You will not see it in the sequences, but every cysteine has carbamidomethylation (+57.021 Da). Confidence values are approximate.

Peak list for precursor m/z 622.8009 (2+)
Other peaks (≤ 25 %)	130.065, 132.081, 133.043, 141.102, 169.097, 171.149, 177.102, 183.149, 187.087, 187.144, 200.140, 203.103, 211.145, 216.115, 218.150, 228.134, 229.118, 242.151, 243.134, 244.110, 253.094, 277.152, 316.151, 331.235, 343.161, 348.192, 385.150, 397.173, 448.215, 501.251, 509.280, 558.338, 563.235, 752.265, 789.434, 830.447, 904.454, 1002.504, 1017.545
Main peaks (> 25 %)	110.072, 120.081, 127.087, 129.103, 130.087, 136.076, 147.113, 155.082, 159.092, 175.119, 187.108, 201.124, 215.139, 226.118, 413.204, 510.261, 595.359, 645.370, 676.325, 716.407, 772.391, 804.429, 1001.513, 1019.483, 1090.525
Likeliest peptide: GPADDANCIAIK
ID confidence: 0.95
Modified residues: only the fixed ones
Explained intensity: 26%
Source protein: Elongation factor 2 (EFT1, P32324)
Position in protein: 359-370
Protein's organism: Saccharomyces cerevisiae
Precursor neutral mass: 1243.587 Da
Residues whose order the peaks leave open: G1-P2, A6-I9, A10-I11
Peak labels:
- 127.087: a2
- 129.103: y1-H2O
- 130.087: y1-NH3
- 133.043: immonium C(cam)
- 147.113: y1
- 155.082: b2
- 226.118: b3
- 331.235: y3
- 789.434: y7
- 904.454: y8
- 1019.483: y9
- 1090.525: y10

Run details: This sample is of Saccharomyces cerevisiae origin. Conditions of this sample: material: affinity-purified protein complexes from cell lysate; medium: YPD rich medium; time: grown to OD600 1.0; extract: anti-FLAG or IgG bead affinity purification, on-bead trypsin digest. Proteins were cut into peptides with trypsin. How were the spectra acquired? On Q Exactive HF, using HCD.